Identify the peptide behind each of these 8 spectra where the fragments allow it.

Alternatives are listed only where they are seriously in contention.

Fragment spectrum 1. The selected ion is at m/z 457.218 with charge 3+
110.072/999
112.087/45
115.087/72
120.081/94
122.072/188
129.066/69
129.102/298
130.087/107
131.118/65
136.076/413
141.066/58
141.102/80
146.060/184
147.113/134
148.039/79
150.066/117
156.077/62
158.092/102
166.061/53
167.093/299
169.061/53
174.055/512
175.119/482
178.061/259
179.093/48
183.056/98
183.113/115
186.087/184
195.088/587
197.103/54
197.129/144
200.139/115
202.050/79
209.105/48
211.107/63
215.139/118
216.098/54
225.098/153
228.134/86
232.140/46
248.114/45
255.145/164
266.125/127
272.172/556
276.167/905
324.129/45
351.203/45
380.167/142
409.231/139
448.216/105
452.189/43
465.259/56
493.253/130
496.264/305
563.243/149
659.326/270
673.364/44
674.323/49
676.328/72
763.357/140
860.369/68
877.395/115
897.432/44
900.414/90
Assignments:
- y1 +R, 175.119
- y2 +P, 272.172
- y3 +H, 409.231
- y4 +S, 496.264
- y5 +Y, 659.326
- y6 +W(+31.99), 877.395
- b2 +GH, 195.088
- b3 +A, 266.125
- b4 +N, 380.167
- b5 +I, 493.253
- y1-NH3, 158.092
- y2-NH3, 255.145
- y6-NH3, 860.369
- b3-H2O, 248.114
- a2, 167.093
- a5, 465.259
- int(AN), 186.087
- int(SH-CO), 197.103
- int(NI-CO), 200.139
- int(HA), 209.105
- int(SH), 225.098
- int(NI), 228.134
- imm H, 110.072
- imm R-NH3, 112.087
- imm Y, 136.076
Rank 1: GHANIW(+31.99)YSHPR
Certainty: fairly confident
Next best: none
Modifications: dioxidation on W6; Elemental formula: C61H84N20O17; Bonds covered: 9 of 10

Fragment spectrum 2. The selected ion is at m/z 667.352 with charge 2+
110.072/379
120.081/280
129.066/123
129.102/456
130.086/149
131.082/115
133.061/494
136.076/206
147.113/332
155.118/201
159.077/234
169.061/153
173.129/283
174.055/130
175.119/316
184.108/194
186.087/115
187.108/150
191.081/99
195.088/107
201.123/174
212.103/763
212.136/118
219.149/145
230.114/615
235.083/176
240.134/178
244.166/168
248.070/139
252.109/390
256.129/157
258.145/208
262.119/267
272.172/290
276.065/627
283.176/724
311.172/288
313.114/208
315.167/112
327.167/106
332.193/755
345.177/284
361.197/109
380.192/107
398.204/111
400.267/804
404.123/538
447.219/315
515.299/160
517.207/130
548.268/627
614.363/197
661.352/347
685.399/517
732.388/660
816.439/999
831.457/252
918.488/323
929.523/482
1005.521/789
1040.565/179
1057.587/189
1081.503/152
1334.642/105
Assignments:
- y1 +K, 147.113
- y3 +GQ, 332.193
- y4 +N(+0.98), 447.219
- y5 +T, 548.268
- y6 +I, 661.352
- y7 +A, 732.388
- y8 +V, 831.457
- y9 +S, 918.488
- y10 +S, 1005.521
- b2 +AG, 129.066
- b3 +T, 230.114
- y1-H2O, 129.102
- y1-NH3, 130.086
- y2-NH3, 258.145
- y3-NH3, 315.167
- b3-H2O, 212.103
- b4-H2O, 311.172
- b5-H2O, 398.204
- int(GTVS), 345.177
Rank 1: AGTVSSVAITN(+0.98)GQK
Certainty: confident
Next best: none
Modifications: deamidation on N11; Elemental formula: C55H96N16O22; Bonds covered: 11 of 13

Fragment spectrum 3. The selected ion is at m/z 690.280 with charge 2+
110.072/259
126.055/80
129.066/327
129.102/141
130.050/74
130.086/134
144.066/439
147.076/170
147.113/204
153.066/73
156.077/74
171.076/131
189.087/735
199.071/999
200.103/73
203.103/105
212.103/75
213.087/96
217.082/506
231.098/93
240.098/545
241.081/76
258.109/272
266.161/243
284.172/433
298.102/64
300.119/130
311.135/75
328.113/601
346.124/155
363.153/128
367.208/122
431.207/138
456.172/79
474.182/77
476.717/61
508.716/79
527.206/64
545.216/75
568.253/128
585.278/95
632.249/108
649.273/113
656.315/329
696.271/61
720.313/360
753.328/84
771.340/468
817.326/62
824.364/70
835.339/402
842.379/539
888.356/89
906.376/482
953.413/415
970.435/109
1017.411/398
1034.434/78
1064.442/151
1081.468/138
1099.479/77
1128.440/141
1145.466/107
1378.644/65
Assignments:
- y1 +K, 147.113
- y2 +H, 284.172
- y3 +M(+15.99), 431.207
- y4 +W(+31.99), 649.273
- y5 +A, 720.313
- y6 +D, 835.339
- y7 +A, 906.376
- y8 +Q, 1034.434
- b2 +DT, 217.082
- b3 +E, 346.124
- b4 +Q, 474.182
- b5 +A, 545.216
- y1-H2O, 129.102
- y1-NH3, 130.086
- y2-H2O, 266.161
- y3-CH4SO, 367.208
- y4-CH4SO, 585.278
- y4-NH3, 632.249
- y5-CH4SO, 656.315
- y6-CH4SO, 771.340
- y6-H2O, 817.326
- y7-CH4SO, 842.379
- y8-CH4SO, 970.435
- y8-NH3, 1017.411
- y8-H2O^2, 508.716
- y9-CH4SO, 1099.479
- y9-H2O, 1145.466
- b2-H2O, 199.071
- b3-H2O, 328.113
- b4-H2O, 456.172
- b5-H2O, 527.206
- a2, 189.087
- int(QA), 200.103
- int(TE-CO), 203.103
- int(TE-H2O), 213.087
- int(TE), 231.098
- int(EQ-H2O), 240.098
- int(EQ), 258.109
- imm H, 110.072
Rank 1: DTEQADAW(+31.99)M(+15.99)HK
Certainty: fairly confident
Next best: none
Modifications: dioxidation on W8 and oxidation on M9; Elemental formula: C56H82N16O23S; Bonds covered: 9 of 10

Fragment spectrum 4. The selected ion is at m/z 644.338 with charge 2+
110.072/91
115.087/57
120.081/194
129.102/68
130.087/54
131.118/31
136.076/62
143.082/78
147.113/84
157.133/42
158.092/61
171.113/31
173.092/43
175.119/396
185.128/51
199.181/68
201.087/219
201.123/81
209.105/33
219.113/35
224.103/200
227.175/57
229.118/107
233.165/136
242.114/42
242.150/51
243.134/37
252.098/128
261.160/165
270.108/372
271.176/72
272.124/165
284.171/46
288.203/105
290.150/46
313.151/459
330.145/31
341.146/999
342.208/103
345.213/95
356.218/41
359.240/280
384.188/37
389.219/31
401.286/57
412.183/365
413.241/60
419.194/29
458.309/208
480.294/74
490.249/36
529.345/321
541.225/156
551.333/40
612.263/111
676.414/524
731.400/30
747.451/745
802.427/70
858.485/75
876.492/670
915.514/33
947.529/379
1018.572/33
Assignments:
- y1 +R, 175.119
- y2 +L, 288.203
- y3 +A, 359.240
- y4 +V, 458.309
- y5 +A, 529.345
- y6 +F, 676.414
- y7 +A, 747.451
- y8 +E, 876.492
- y9 +A, 947.529
- y10 +A, 1018.572
- b3 +E(-18.01)SA, 270.108
- b4 +A, 341.146
- b5 +A, 412.183
- b6 +E, 541.225
- b7 +A, 612.263
- y1-NH3, 158.092
- y2-NH3, 271.176
- y8-H2O, 858.485
- b3-H2O, 252.098
- a3, 242.114
- a4, 313.151
- a5, 384.188
- int(AA-CO), 115.087
- int(AA), 143.082
- int(AL-CO), 157.133
- int(AV), 171.113
- int(AE-CO), 173.092
- int(AL), 185.128
- int(AE), 201.087
- int(AF), 219.113
- int(AVA), 242.150
- int(AAE), 272.124
- int(AFA), 290.150
- int(AFAV), 389.219
- int(AEAF), 419.194
- imm F, 120.081
Rank 1: E(-18.01)SAAAEAFAVALR
Certainty: leaning
Next best: ES(-18.01)AAAEAFAVALR, doubtful
The doubt is over which residue is modified.

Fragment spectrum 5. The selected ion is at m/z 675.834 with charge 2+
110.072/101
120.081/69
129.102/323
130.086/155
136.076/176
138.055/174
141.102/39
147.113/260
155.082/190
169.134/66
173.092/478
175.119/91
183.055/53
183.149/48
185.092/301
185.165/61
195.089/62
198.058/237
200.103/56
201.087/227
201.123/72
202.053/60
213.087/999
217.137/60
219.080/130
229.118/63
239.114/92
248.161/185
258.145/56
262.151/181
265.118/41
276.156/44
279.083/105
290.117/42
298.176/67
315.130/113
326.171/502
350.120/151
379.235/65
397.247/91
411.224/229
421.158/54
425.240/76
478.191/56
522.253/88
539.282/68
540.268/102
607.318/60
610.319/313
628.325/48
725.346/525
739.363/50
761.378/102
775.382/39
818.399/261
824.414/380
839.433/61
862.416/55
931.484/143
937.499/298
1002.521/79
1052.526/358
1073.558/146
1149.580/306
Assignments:
- y1 +K, 147.113
- y2 +T, 248.161
- y3 +Y, 411.224
- y4 +Q, 539.282
- y5 +A, 610.319
- y6 +D, 725.346
- y7 +V, 824.414
- y8 +L, 937.499
- y9 +D, 1052.526
- y10 +P, 1149.580
- b2 +AE, 201.087
- y1-H2O, 129.102
- y1-NH3, 130.086
- y4-NH3, 522.253
- a2, 173.092
- int(PD-CO), 185.092
- int(AQ), 200.103
- int(DL-CO), 201.123
- int(PD), 213.087
- int(DL), 229.118
- int(YT), 265.118
- int(DAQ), 315.130
- int(PDL), 326.171
- int(PDLV), 425.240
- int(DAQY), 478.191
- int(PDLVD), 540.268
- imm Y, 136.076
Rank 1: AEPDLVDAQYTK picked at isotope +1
Certainty: confident
Next best: none
Modifications: none; Elemental formula: C59H92N14O22; Bonds covered: 10 of 11

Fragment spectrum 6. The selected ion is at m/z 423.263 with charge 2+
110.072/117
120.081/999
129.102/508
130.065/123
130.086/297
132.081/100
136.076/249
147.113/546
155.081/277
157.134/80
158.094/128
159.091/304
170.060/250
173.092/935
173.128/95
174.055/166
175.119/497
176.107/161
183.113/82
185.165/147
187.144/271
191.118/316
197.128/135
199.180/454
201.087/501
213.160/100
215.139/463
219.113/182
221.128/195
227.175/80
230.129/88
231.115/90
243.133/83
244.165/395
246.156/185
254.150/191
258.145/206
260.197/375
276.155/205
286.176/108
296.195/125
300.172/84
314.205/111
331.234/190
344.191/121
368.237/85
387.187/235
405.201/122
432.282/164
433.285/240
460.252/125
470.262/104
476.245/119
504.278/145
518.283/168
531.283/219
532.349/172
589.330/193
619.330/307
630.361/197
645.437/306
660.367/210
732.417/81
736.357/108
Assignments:
- y1 +K, 147.113
- y2 +L, 260.197
- y3 +A, 331.234
- y4 +T, 432.282
- b2 +AE, 201.087
- y1-H2O, 129.102
- y1-NH3, 130.086
- y3-NH3, 314.205
- a2, 173.092
- a3, 286.176
Rank 1: AELVTALK picked at isotope +1
Certainty: confident
Next best: none
Modifications: none; Elemental formula: C38H69N9O12; Bonds covered: 5 of 7

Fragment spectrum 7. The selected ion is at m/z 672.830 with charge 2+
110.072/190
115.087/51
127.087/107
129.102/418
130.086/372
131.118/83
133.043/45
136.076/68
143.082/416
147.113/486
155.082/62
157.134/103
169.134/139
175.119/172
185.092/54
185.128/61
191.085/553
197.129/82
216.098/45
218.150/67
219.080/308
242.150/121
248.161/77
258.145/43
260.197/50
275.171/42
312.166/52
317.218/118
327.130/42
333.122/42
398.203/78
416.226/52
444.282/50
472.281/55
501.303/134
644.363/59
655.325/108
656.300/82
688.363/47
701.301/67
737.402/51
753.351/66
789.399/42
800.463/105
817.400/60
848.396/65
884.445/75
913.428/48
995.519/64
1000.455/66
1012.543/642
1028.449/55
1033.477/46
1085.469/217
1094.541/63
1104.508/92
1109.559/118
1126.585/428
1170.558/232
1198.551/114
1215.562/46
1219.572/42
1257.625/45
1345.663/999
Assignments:
- y1 +K, 147.113
- y2 +L, 260.197
- y3 +G, 317.218
- y6 +PTE, 644.363
- y7 +R, 800.463
- y9 +PD, 1012.543
- y10 +N, 1126.585
- y11 +M, 1257.625
- b2 +SM, 219.080
- b3 +N, 333.122
- b6 +PDR, 701.301
- b9 +PTE, 1028.449
- b10 +G, 1085.469
- b11 +L, 1198.551
- y1-H2O, 129.102
- y1-NH3, 130.086
- y9-NH3, 995.519
- y10-NH3, 1109.559
- a2, 191.085
- a9, 1000.455
- a11, 1170.558
- int(NPD), 327.130
Rank 1: SMNPDRPTEGLK
Certainty: confident
Next best: none
Modifications: none; Elemental formula: C55H93N17O20S; Bonds covered: 8 of 11; Specificity: one end was not made by the enzyme

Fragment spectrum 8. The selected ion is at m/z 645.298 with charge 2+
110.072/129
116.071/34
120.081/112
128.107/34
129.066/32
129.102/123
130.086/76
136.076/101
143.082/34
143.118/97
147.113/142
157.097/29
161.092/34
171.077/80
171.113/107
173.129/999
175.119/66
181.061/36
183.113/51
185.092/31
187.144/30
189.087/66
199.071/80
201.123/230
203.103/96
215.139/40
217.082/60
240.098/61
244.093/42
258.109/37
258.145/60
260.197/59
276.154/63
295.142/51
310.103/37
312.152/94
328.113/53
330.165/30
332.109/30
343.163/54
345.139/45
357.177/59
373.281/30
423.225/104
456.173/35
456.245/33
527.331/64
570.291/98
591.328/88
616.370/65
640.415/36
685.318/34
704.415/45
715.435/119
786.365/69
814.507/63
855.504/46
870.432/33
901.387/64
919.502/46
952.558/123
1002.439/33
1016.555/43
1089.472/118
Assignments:
- y1 +K, 147.113
- y2 +E, 276.154
- y3 +F, 423.225
- y4 +F, 570.291
- y5 +D, 685.318
- y5^2, 343.163
- y6 +T, 786.365
- y7 +D, 901.387
- y8 +T, 1002.439
- y9 +S, 1089.472
- b2 +SL, 201.123
- y1-H2O, 129.102
- y1-NH3, 130.086
- y2-H2O, 258.145
- b2-H2O, 183.113
- a2, 173.129
- int(ST-CO), 161.092
- int(ST-H2O), 171.077
- int(ST), 189.087
- int(TD-H2O), 199.071
- int(TD), 217.082
- int(FF), 295.142
- int(DTD), 332.109
- imm F, 120.081
Rank 1: SLSTDTDFFEK
Certainty: confident
Next best: none
Modifications: none; Elemental formula: C57H84N12O22; Bonds covered: 9 of 10; Specificity: one end was not made by the enzyme

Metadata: The study's record names Spodoptera frugiperda and Trichoplusia ni. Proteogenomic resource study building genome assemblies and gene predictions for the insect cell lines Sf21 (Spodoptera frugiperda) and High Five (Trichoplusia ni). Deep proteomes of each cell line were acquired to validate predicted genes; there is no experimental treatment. The proteins underwent trypsin digestion. Multiply charged fragments may be listed at their singly charged m/z, since the data were charge-deconvoluted.